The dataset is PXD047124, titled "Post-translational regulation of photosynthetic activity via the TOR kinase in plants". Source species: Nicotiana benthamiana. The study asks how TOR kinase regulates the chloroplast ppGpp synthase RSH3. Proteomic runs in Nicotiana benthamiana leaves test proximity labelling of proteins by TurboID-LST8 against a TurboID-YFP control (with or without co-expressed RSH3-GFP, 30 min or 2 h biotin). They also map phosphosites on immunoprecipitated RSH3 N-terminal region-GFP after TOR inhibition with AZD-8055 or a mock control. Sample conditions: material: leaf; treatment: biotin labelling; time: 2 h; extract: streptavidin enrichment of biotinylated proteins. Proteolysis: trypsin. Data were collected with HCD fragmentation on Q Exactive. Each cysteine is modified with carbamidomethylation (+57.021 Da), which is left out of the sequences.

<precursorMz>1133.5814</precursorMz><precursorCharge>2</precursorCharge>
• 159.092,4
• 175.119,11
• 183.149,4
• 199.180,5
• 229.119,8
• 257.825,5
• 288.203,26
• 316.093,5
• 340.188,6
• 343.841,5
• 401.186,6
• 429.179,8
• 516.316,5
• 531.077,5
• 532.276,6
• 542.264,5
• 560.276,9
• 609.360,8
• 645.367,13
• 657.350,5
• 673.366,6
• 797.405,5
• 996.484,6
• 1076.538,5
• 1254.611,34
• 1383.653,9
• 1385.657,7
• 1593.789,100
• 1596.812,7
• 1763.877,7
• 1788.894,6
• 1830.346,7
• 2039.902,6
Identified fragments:
y1 +R 175.119
y2 +L 288.203
y4 +LD 516.316
y9 1254.611
y10 +E 1383.653
y12 +PL 1593.789
y12^2+ 797.405
y14 +GL 1763.877
b5 560.276
b6 +L 673.366
b5-H2O 542.264
b6-CH4SO 609.360
a2 199.180
a5 532.276
a6 645.367
internal-LD 229.119
internal-PLE 340.188
Imm-W 159.092
Shortlist:
1. ILEM(ox)GLPLEPYEWYLDLR (prob. 0.90)
Theoretical neutral mass: 2265.1391 Da
Precursor mass error: +4.0 ppm
Explained intensity: 75%
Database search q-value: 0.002